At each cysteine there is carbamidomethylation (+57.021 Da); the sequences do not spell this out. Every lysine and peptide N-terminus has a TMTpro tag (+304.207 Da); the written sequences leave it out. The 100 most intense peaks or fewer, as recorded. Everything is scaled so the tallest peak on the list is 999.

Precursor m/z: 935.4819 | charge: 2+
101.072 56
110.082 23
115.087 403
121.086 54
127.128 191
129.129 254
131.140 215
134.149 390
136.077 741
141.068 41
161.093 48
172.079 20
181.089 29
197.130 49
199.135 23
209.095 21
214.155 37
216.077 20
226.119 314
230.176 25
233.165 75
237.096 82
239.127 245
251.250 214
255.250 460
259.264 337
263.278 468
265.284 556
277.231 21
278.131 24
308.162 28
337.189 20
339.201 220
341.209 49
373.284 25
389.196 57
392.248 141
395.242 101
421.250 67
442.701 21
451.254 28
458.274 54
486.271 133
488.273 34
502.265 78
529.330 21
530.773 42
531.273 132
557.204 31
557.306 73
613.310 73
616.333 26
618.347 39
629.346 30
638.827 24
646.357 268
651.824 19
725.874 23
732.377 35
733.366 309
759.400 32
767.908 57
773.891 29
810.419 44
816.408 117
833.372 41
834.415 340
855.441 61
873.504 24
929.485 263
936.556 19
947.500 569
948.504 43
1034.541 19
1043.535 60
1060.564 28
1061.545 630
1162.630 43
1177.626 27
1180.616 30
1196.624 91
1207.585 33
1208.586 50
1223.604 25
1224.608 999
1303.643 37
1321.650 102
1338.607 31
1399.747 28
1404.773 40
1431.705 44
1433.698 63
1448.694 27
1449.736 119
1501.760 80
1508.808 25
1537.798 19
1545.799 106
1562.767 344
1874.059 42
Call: SPEDTLNYPQLFAA (confident, 99%)
Mods: only the fixed ones; Elemental formula: C79[13C]7H129N17[15N]2O27; Monoisotopic mass: 1868.9481 Da; Matched intensity: 57%; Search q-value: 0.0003; Protein match: Mitochondrial carnitine/acylcarnitine carrier protein (Slc25a20, G3IB81); Precursor neutral mass: 1868.949 Da; Termini: one end was not made by the enzyme
Peak assignments: 161.09: y2, 308.16: y3, 421.25: y4, 646.36: y6, 392.25: b1, 618.35: b3, 733.37: b4, 834.42: b5, 947.50: b6, 1061.55: b7, 1224.61: b8, 1321.65: b9, 1449.74: b10, 816.41: b5-H2O, 929.49: b6-H2O, 1043.54: b7-H2O, 1207.59: b8-NH3, 1303.64: b9-H2O, 1431.71: b10-H2O, 1545.80: b11-NH3, 226.12: internal-PQ, 339.20: internal-PQL, 486.27: internal-PQLF, 502.27: internal-YPQL, 557.31: internal-PQLFA, 101.07: immonium Q, 136.08: immonium Y, 127.13: tag reporter, 129.13: tag reporter, 131.14: tag reporter, 134.15: tag reporter, 948.50: b6 isotope

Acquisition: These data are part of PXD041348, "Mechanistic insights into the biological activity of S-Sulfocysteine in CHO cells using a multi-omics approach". The sample under study is from Cricetulus griseus. Conditions of this sample: run type: fraction series; strain: CHO-K1 GS; material: cells; extract: tryptic peptides, high pH reversed-phase fraction; fraction: fraction 2. Proteins were proteolysed with trypsin. The experiment used timsTOF Pro as its mass spectrometer.